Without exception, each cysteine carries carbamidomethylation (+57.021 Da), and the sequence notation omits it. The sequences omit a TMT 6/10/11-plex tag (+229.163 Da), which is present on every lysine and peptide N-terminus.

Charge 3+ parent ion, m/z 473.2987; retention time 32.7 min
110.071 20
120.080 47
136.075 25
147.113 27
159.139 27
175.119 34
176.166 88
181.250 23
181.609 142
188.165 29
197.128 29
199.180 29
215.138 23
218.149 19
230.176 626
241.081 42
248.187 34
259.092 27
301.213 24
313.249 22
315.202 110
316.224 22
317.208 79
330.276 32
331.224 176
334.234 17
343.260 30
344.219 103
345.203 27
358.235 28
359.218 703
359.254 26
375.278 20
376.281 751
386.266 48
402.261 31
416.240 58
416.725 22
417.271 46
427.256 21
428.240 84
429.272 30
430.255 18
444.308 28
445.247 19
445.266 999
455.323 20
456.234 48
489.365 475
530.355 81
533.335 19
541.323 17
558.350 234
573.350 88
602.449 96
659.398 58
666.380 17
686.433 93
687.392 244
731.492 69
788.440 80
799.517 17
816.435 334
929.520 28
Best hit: SQLEEIIK
Posterior probability: 99%
Molecular formula: C58[13C]8H114N12[15N]2O19
Precursor error: +10.5 ppm
Intensity explained: 54%
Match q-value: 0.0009
From protein: Universal stress protein F (uspF, P0A4P7)
Species: Escherichia coli
Residues whose order the peaks leave open: none
Fragment ions:
110.071 20 ?
120.080 47 ?
136.075 25 ?
147.113 27 ?
159.139 27 ?
175.119 34 ?
176.166 88 ?
181.250 23 ?
181.609 142 ?
188.165 29 ?
197.128 29 ?
199.180 29 ?
215.138 23 ?
218.149 19 ?
230.176 626 ?
241.081 42 ?
248.187 34 ?
259.092 27 ?
301.213 24 ?
313.249 22 ?
315.202 110 ?
316.224 22 ?
317.208 79 b(1)
330.276 32 ?
331.224 176 ?
334.234 17 ?
343.260 30 ?
344.219 103 ?
345.203 27 ?
358.235 28 ?
359.218 703 ?
359.254 26 y(1)-NH3
375.278 20 ?
376.281 751 y(1)
386.266 48 ?
402.261 31 ?
416.240 58 ?
416.725 22 ?
417.271 46 a(2)
427.256 21 b(2)-H2O
428.240 84 b(2)-NH3
429.272 30 ?
430.255 18 ?
444.308 28 ?
445.247 19 ?
445.266 999 b(2)
455.323 20 ?
456.234 48 ?
489.365 475 y(2)
530.355 81 a(3)
533.335 19 ?
541.323 17 b(3)-NH3
558.350 234 b(3)
573.350 88 ?
602.449 96 y(3)
659.398 58 a(4)
666.380 17 ?
686.433 93 ?
687.392 244 b(4)
731.492 69 y(4)
788.440 80 a(5)
799.517 17 ?
816.435 334 b(5)
929.520 28 b(6)

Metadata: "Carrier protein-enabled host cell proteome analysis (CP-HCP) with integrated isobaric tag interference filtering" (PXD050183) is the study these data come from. The analysed material came from Escherichia coli. Proteins were digested with trypsin. The measurements used Orbitrap Fusion as the mass spectrometer and HCD for fragmentation.